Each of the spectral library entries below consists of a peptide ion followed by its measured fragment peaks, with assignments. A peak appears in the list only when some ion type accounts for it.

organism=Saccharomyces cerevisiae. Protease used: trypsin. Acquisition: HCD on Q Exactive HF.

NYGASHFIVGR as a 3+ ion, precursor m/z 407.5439
(86.0969 886) imm(L/I)
(87.0559 209) a_1
(101.0712 95) int(GA-CO)
(110.0715 1000) imm(H)
(112.0870 84) imm(R-NH3)
(120.0809 643) imm(F)
(129.0659 76) int(GA)
(136.0756 913) imm(Y)
(158.0916 127) y_1-NH3
(175.1186 405) y_1
(197.1030 135) int(SH-CO)
(215.1140 131) y_2-NH3
(225.0980 240) int(SH)
(232.1398 213) y_2
(233.1645 102) int(FI-CO)
(250.1179 393) a_2
(261.1588 96) int(FI)
(285.1339 93) int(HF)
(314.1816 110) y_3-NH3
(331.2080 506) y_3
(364.7132 315) y_6²⁺
(443.7486 81) y_8²⁺
(444.2931 579) y_4
(472.2605 136) y_9²⁺
(591.3602 894) y_5
(728.4157 110) y_6
Estimated confidence: 0.99

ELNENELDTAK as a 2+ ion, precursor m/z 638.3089
(101.1077 83) imm(K)
(102.0556 165) a_1
(129.1026 1000) y_1-H2O
(130.0867 367) y_1-NH3
(147.1131 470) y_1
(201.1239 86) y_2-NH3
(215.1396 541) a_2
(218.1503 140) y_2
(225.1243 119) b_2-H2O
(243.1351 55) b_2
(319.1978 207) y_3
(339.1668 116) b_3-H2O
(434.2263 180) y_4
(487.1815 50) int(NENE)
(547.3100 108) y_5
(676.3520 74) y_6
(790.3954 93) y_7
(1033.4774 54) y_9
Estimated confidence: 0.99

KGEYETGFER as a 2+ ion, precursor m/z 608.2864
(84.0814 1000) imm(K-NH3)
(101.1079 75) a_1
(102.0555 45) imm(E)
(112.0870 36) imm(R-NH3)
(120.0813 97) imm(F)
(136.0759 241) imm(Y)
(158.0926 36) y_1-NH3
(168.1136 25) b_2-H2O
(169.0971 56) b_2-NH3
(175.1192 229) y_1
(186.1251 35) b_2
(287.1352 37) y_2-NH3
(297.1549 50) b_3-H2O
(298.1406 29) b_3-NH3
(315.1659 38) b_3
(434.2025 17) y_3-NH3
(491.2230 19) y_4-NH3
(508.2512 55) y_4
(599.7692 24) parent-NH3²⁺
(720.3258 26) y_6-H2O
(738.3428 88) y_6
(901.4069 103) y_7
(1030.4476 52) y_8
(1070.4521 21) y_9-NH3
(1087.4697 227) y_9
Estimated confidence: 0.99

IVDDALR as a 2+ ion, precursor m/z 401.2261
(72.0814 286) imm(V)
(86.0970 1000) imm(L/I)
(88.0400 19) imm(D)
(112.0870 24) imm(R-NH3)
(158.0926 33) y_1-NH3
(175.1191 166) y_1
(185.1650 195) a_2
(187.0719 16) int(DA)
(213.1597 25) b_2
(271.1766 30) y_2-NH3
(288.2022 21) y_2
(302.0984 28) int(DDA)
(359.2410 84) y_3
(474.2669 62) y_4
(589.2932 135) y_5
(688.3624 71) y_6
Estimated confidence: 0.99